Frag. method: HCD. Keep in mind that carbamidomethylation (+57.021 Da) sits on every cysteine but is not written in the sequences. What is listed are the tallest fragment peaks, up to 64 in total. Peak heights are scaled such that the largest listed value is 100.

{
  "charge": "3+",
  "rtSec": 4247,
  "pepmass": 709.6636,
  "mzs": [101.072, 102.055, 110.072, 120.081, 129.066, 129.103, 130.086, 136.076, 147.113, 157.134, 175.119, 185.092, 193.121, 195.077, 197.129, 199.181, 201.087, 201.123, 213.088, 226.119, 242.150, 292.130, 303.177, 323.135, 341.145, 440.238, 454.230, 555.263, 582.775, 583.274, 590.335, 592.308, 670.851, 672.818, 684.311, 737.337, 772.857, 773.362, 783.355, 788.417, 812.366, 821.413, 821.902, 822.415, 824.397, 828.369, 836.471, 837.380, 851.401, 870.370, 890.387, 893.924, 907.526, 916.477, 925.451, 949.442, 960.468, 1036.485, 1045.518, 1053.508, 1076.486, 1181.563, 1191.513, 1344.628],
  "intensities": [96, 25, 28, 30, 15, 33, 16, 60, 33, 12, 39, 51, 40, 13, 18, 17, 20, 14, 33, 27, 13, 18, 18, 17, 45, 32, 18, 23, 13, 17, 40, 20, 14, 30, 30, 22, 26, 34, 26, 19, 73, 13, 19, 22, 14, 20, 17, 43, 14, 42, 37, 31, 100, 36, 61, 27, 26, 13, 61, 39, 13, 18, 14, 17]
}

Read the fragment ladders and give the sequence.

The precursor m/z of 709.6636 at charge 3+ translates to a neutral mass of 2125.969 Da.

Stepping through the y ions from the C-terminus, beginning from water plus a proton (19.018):
y1 175.119: +156.101 = R
y2 303.177: +128.058 = Q
y3 440.238: +137.061 = H
y4 555.263: +115.025 = D
y5 684.311: +129.048 = E
y6 812.366: +128.055 = Q
y7 925.451: +113.085 = L/I
y8 1053.508: +128.057 = Q
y9 1181.563: +128.055 = Q
y10 1344.628: +163.065 = Y
Last y -> MH+ (whole peptide): 782.35 = unidentified residues

b ions: N-terminus first, starting mass one proton (1.007):
b2 213.088: +212.081 = a gap (could be D + P, in either order)
b3 341.145: +128.057 = Q
b4 454.230: +113.085 = L/I
b5 583.274: +129.044 = E
b7 783.355: +200.081 = a gap (could be A + E, in either order)

Result: [212.081]QLE[200.081]YQQLQEDHQR, incomplete where a mass is shown. L stands for leucine or isoleucine, which have the same mass.

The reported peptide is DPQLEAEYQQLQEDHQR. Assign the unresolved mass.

- DP: calculated 212.080, observed 212.081
- AE: calculated 200.080, observed 200.081
Total: 2125.966 Da calculated, 2125.969 Da from the precursor.

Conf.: 0.99
Identified fragments: Q immonium 101.072, y6 812.366, y7 925.451, Y immonium 136.076, a2 185.092, b3 341.145, y13(2+) 837.380, y1 175.119, y8 1053.508, y12(2+)+i 773.362, b2 213.088, y3 440.238, y14(2+) 893.924, y10(2+) 672.818, y5 684.311, H immonium 110.072, PQ internal 226.119, y15-NH3(2+) 949.442, y12(2+) 772.857, b7 783.355, E immonium 102.055, y4 555.263, y11(2+) 737.337, y13-H2O(2+) 828.369, EA internal 201.087, b4 454.230, y2 303.177, y9 1181.563, YQ internal 292.130, b3-H2O 323.135, b5 583.274, y10 1344.628, y9-NH3(2+) 582.775, QL internal 242.150, y8-NH3 1036.485, b2-H2O 195.077